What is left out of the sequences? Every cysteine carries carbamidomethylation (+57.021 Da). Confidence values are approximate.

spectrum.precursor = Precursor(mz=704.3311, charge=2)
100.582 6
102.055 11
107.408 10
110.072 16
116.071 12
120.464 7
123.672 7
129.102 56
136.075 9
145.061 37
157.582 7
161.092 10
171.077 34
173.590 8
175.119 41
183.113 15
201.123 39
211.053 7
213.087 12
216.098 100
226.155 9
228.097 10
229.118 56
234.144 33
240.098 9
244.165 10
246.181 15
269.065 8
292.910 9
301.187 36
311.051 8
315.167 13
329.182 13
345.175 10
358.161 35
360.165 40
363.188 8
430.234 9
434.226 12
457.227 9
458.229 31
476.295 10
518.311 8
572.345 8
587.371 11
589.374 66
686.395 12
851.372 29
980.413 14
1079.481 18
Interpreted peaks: 234.144 = y2 +SK, 363.188 = y3 +E, 434.226 = y4 +A, 851.372 = y9, 980.413 = y10 +E, 1079.481 = y11 +V, 145.061 = b2 +SG, 216.098 = b3 +A, 329.182 = b4 +I, 129.102 = y1-H2O, 345.175 = y3-H2O, 301.187 = a4, 102.055 = immonium E
Likeliest peptide: SGAIVEGSGTDAESK (99%)
Formula: C56H94N16O26; Calculated monoisotopic mass: 1406.6525 Da; Error: -3.5 ppm; Share of listed intensity explained: 38%; Backbone bonds with an ion: 8 of 14; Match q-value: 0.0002; Observed mass: 1406.648 Da; Cleavage: one end was not made by the enzyme

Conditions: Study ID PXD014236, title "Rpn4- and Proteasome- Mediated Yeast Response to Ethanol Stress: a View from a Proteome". Source species: Saccharomyces cerevisiae. Conditions of this sample: medium: YPD. Protein digestion was performed with trypsin. Acquisition instrument: Q Exactive HF.